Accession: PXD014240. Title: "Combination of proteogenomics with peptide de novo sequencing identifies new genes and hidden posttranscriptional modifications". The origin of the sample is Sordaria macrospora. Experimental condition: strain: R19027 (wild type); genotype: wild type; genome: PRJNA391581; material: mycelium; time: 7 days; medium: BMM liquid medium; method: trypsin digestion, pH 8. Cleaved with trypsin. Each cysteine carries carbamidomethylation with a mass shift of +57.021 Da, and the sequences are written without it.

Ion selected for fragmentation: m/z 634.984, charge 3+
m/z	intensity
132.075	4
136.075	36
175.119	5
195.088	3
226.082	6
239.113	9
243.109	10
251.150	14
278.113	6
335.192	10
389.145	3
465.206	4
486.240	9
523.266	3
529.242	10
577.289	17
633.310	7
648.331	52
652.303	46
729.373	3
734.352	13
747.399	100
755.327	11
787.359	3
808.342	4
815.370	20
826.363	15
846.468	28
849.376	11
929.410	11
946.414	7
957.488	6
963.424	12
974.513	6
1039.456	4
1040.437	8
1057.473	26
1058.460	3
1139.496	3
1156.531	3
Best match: LHGTNEYNQVVANQSTK
Match probability: 99%
Mods: none; Cleavages seen: 10 of 16; Source protein: Transcription factor BYE1 (SMACR_06968, A0A8S8ZGK4); Stretches of unproven order: L1-H2, G3-N5, N13-Q14, S15-K17
Annotated peaks: 747.40 y7; 648.33 y6; 652.30 b6; 136.08 imm. Y; 846.47 y8; 1057.47 b9; 815.37 b7; 577.29 y5; 251.15 b2; 929.41 b8; 529.24 b9++; 243.11 int. NQ; 335.19 y3; 1040.44 b9-NH3; 974.51 y9; 278.11 int. YN; 957.49 y9-NH3; 465.21 b8++; 1039.46 b9-H2O; 1156.53 b10; 1139.50 b10-NH3; 523.27 b5; 195.09 int. HG